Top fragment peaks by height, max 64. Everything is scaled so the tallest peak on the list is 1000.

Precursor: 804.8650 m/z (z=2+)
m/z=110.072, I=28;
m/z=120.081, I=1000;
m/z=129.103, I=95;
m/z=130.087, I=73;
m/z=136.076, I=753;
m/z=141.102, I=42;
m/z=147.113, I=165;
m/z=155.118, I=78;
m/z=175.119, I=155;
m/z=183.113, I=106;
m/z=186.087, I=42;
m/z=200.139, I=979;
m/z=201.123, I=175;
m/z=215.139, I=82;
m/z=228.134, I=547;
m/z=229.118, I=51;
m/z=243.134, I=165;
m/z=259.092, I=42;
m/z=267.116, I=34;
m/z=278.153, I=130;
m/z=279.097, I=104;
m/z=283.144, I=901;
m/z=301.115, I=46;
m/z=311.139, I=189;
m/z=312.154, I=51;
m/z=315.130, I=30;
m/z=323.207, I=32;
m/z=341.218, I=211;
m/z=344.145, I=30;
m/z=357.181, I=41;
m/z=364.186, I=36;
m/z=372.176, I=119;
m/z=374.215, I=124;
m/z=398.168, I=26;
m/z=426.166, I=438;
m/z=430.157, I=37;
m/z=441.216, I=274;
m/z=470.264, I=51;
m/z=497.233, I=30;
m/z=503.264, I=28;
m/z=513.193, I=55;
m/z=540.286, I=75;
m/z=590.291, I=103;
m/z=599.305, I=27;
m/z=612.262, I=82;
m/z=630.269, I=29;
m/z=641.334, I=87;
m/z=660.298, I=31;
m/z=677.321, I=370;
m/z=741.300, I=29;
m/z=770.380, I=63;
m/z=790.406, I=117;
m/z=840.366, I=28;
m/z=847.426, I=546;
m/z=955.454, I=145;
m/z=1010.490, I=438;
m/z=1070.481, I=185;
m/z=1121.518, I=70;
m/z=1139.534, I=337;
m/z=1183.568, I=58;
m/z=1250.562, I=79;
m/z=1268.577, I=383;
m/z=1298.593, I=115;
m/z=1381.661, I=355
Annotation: 147.113 -> y1 | 278.153 -> y2 | 441.216 -> y3 | 540.286 -> y4 | 641.334 -> y5 | 770.380 -> y6 | 955.454 -> y8 | 1070.481 -> y9 | 1183.568 -> y10 | 1298.593 -> y11 | 311.139 -> b2 | 426.166 -> b3 | 129.103 -> y1-H2O | 130.087 -> y1-NH3 | 283.144 -> a2 | 398.168 -> a3 | 183.113 -> int. TV-H2O | 186.087 -> int. GQ | 201.123 -> int. TV | 229.118 -> int. DI | 279.097 -> int. YD | 301.115 -> int. DGQ | 315.130 -> int. GQE | 344.145 -> int. DID | 364.186 -> int. TVY | 430.157 -> int. DGQE | 120.081 -> Imm-F | 136.076 -> Imm-Y
Putative peptide: FYDIDGQETVYMK, almost certain, 99%
Modified residues: none
Chemical formula: C73H105N15O24S
Theoretical neutral mass: 1607.7178 Da
Precursor mass error: -1.4 ppm
Intensity explained: 48%
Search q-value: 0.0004
Observed mass: 1607.715 Da

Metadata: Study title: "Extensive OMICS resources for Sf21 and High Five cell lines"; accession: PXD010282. Species in the dataset: Spodoptera frugiperda and Trichoplusia ni. Conditions of this sample: strain: Sf21; material: cells; extract: tryptic peptides, high pH reversed-phase prefractionated; method: MaxQuant Andromeda peak list, HCD FTMS. Digestion enzyme: trypsin. Fragments with a clear isotope pattern were recalculated as singly charged ions.